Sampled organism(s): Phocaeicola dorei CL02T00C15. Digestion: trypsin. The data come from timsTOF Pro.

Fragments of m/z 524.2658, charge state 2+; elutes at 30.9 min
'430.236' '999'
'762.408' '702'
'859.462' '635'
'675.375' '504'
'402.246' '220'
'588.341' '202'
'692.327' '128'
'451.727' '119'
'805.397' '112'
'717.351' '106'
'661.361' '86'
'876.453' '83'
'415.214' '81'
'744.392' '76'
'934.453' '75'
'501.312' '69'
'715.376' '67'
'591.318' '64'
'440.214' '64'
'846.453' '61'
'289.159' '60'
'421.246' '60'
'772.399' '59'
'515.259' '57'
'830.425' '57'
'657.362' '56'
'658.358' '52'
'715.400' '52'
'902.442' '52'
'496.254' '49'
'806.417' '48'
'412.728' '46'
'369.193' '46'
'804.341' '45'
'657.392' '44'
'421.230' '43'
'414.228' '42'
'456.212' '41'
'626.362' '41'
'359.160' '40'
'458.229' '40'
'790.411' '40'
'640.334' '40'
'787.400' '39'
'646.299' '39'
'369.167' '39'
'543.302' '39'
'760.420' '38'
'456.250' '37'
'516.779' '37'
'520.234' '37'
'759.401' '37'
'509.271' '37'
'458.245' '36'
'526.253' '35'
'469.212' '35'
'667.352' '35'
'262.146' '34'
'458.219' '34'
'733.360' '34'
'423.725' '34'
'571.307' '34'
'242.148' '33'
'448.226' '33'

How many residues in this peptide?
11 amino acid residues.

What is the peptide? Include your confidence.
1) GMPSSSVLGGR | 0.99

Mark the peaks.
  289.159 y3
  402.246 y4
  501.312 y5
  588.341 y6
  675.375 y7
  762.408 y8
  859.462 y9
  430.236 y9^2+
  646.299 b7
  657.362 y7-H2O
  658.358 y7-NH3
  744.392 y8-H2O
  421.230 y9-H2O^2+
  515.259 prec-H2O^2+
  571.307 internal-PSSSVL

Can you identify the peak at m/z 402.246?
The annotation at m/z 402.246 is y4, which stands for the last 4 residues (LGGR), charge 1+.

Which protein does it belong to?
Type VI secretion system needle protein Hcp (DWW04_19300, A0A076IVQ2), residues 31 to 41; number of other genes with the same peptide: 1.

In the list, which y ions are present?
y3, y4, y5, y6, y7, y8 and y9.